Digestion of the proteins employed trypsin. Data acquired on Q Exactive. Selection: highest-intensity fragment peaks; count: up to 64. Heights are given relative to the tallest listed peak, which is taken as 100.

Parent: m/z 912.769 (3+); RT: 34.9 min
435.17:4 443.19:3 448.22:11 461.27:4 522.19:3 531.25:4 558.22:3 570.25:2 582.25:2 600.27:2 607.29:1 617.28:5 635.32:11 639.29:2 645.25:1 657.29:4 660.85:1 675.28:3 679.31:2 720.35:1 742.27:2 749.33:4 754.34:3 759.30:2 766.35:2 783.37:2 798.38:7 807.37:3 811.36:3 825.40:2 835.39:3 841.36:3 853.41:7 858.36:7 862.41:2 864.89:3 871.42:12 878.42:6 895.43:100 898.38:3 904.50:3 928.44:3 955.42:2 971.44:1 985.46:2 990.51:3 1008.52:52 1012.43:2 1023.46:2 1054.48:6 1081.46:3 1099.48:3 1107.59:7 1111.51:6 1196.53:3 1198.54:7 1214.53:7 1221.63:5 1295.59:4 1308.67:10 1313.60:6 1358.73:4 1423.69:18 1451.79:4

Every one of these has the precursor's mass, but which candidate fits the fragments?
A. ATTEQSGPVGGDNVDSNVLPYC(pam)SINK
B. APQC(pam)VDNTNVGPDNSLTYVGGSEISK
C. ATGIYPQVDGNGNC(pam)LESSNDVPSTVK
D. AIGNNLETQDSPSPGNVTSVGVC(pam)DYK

ATTEQSGPVGGDNVDSNVLPYC(pam)SINK, labeled A. Match counts for b and y ions: 16 for A, 0 for B, 0 for C and 0 for D.

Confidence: strong
Peaks accounted for: 448.22 y7²⁺; 461.27 y4; 531.25 b5; 600.27 b6-H2O; 635.32 y5; 657.29 b7-H2O; 749.33 int PYC(pam)SIN; 754.34 b8-H2O; 798.38 y6; 853.41 b9-H2O; 871.42 b9; 878.42 y7-NH3; 895.43 y7; 928.44 b10; 985.46 b11; 990.51 y8-H2O; 1008.52 y8; 1107.59 y9; 1196.53 b13-H2O; 1214.53 b13; 1221.63 y10; 1295.59 b14-H2O; 1308.67 y11; 1313.60 b14; 1423.69 y12